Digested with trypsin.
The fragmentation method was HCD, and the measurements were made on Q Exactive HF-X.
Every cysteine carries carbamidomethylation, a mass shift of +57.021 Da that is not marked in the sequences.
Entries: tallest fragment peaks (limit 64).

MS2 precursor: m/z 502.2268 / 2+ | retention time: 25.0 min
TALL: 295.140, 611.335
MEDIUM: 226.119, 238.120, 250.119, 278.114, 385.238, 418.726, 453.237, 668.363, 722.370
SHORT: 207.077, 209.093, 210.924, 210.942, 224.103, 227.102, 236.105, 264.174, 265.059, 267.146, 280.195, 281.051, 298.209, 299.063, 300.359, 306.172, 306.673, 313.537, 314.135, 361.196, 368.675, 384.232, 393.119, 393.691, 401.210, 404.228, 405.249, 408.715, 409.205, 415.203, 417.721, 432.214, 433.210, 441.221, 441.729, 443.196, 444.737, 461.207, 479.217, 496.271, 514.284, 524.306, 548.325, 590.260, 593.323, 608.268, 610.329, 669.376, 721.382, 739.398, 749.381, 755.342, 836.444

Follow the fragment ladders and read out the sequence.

The neutral mass of the precursor (m/z 502.2268, 2+) is 1002.439 Da.

y series read C-terminus first; origin at water plus a proton (19.018):
y? 298.209: +279.191 = a gap (residues unknown)
y? 385.238: +87.029 = S
y? 514.284: +129.046 = E
y? 611.335: +97.051 = P
y? 739.398: +128.063 = Q
y? 836.444: +97.046 = P
What is left from the last y ion to MH+: 167.00 = S(+79.97)

Reading from the N-terminal end, the b series starts at a proton (1.007):
b? 265.059: +264.052 = a gap (residues unknown)
b? 393.119: +128.060 = Q

Partial sequence: S(+79.97)PQPES<279.191>.

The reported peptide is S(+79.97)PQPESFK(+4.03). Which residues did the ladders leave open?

The gap of 279.191 is FK(+4.03), calculated 279.188.
Peptide mass: 1002.436 Da (calculated).

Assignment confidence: very strong
Fragment ions: 209.09 is internal PE-H2O; 226.12 is internal PQ; 227.10 is internal PE; 265.06 is b_2; 280.20 is y_2-H2O; 295.14 is b_3-H3PO4; 298.21 is y_2; 306.17 is y_5^2+; 314.14 is internal PES; 361.20 is y_6-H2O^2+; 385.24 is y_3; 393.12 is b_3; 418.73 is y_7^2+; 453.24 is precursor-H3PO4^2+; 461.21 is internal PESF; 496.27 is y_4-H2O; 514.28 is y_4; 593.32 is y_5-H2O; 608.27 is b_6-H3PO4; 611.34 is y_5; 721.38 is y_6-H2O; 722.37 is y_6-NH3; 739.40 is y_6; 755.34 is b_7-H3PO4; 836.44 is y_7